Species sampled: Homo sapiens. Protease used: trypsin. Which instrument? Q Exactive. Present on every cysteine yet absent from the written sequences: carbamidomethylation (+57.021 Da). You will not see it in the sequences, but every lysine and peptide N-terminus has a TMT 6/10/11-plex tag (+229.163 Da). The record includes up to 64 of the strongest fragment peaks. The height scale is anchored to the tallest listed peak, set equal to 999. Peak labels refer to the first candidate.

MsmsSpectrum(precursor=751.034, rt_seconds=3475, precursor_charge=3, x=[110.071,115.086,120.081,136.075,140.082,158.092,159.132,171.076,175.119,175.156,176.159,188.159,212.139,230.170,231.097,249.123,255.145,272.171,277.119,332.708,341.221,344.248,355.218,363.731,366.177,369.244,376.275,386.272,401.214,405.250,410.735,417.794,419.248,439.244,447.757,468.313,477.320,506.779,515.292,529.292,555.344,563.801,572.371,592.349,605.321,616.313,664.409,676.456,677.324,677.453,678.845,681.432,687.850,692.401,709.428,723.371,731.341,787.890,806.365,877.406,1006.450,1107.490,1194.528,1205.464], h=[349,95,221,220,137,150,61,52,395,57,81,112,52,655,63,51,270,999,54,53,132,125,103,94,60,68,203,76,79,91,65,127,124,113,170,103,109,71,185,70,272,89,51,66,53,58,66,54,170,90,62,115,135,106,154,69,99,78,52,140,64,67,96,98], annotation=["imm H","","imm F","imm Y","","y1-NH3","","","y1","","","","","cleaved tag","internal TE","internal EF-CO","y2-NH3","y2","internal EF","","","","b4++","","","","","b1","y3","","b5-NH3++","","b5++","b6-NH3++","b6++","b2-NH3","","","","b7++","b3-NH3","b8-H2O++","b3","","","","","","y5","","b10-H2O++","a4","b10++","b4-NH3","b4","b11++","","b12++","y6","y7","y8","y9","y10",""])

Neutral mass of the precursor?
The neutral mass is 2250.080 Da, from (m/z − 1.00728) × 3.

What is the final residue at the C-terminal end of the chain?
Arginine, written R.

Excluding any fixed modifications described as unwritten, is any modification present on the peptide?
No, none to report.

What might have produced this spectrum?
1. RVSHQGYSTEAEFEEPR - very strong

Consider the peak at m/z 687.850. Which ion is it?
For m/z 687.850, the assignment is b10++: the first 10 residues (RVSHQGYSTE), charge 2+.

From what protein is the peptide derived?
Alpha-2-macroglobulin receptor-associated protein (LRPAP1, P30533), residues 240 to 256.

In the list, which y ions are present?
y1, y2, y3, y5, y6, y7, y8, y9 and y10.

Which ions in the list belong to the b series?
b1, b3, b4, b5, b6, b7, b10, b11 and b12.